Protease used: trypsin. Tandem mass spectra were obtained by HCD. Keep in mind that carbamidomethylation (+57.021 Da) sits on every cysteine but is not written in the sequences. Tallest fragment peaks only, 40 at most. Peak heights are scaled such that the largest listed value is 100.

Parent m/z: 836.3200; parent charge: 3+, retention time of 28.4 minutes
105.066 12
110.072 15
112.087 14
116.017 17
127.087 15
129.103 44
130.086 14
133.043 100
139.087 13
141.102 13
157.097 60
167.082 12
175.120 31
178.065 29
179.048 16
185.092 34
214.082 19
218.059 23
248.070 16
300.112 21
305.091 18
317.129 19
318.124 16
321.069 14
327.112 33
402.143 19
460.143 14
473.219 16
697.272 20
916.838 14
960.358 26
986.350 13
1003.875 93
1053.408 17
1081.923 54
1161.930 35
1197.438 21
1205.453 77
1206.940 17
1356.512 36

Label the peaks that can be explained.
175.120 (y1 +R), 697.272 (y5), 986.350 (y7 +CQ[Deamidated]), 1356.512 (y10 +PLC), 916.838 (y13^2 +CCR), 960.358 (y14^2 +S), 1003.875 (y15^2 +S), 1053.408 (y16^2 +V), 1081.923 (y17^2 +G), 1161.930 (y18^2 +C), 1205.453 (y19^2 +S), 185.092 (b2 +PS), 402.143 (b4 +CG), 318.124 (y2-17), 167.082 (b2-18), 327.112 (b3-18), 157.097 (a2), 317.129 (a3), 218.059 (int. CG), 248.070 (int. SC), 305.091 (int. SCG), 321.069 (int. CC), 112.087 (R-17 immonium), 133.043 (C(cam) immonium)

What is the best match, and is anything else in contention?
PSCGVSSCCRPLCCQ[Deamidated]TTCCR
ID confidence: near certain, 99%

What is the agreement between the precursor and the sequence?
Using the theoretical m/z of 836.3209, one obtains an error of -1.1 ppm.

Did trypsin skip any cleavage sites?
None were missed.